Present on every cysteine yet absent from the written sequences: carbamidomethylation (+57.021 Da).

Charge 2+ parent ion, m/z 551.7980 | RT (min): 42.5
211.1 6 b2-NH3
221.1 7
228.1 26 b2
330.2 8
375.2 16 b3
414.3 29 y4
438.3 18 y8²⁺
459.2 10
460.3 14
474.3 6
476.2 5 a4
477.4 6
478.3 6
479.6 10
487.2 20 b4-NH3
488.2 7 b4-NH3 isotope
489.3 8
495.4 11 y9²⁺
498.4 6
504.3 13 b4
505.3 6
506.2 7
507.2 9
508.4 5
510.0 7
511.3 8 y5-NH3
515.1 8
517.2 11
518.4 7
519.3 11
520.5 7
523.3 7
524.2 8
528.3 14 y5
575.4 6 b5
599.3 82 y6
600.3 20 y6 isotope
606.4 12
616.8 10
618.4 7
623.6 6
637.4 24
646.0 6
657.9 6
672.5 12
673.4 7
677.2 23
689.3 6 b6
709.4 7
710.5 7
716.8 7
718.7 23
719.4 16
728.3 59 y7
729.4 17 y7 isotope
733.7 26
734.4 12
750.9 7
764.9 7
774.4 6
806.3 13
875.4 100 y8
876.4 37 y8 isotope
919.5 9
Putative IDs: {"LNFEANPVAK": "near certain"}
PTMs: none | Monoisotopic mass: 1101.5819 Da | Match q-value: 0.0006

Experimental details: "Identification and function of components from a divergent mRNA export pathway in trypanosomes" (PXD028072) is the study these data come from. Derived from Trypanosoma cruzi Dm28c. Experimental condition: strain: Dm28c; genotype: wild type. The protease used was trypsin. The instrument used was LTQ Orbitrap XL ETD. Low-resolution MS/MS; allow 0.5 m/z on fragment masses.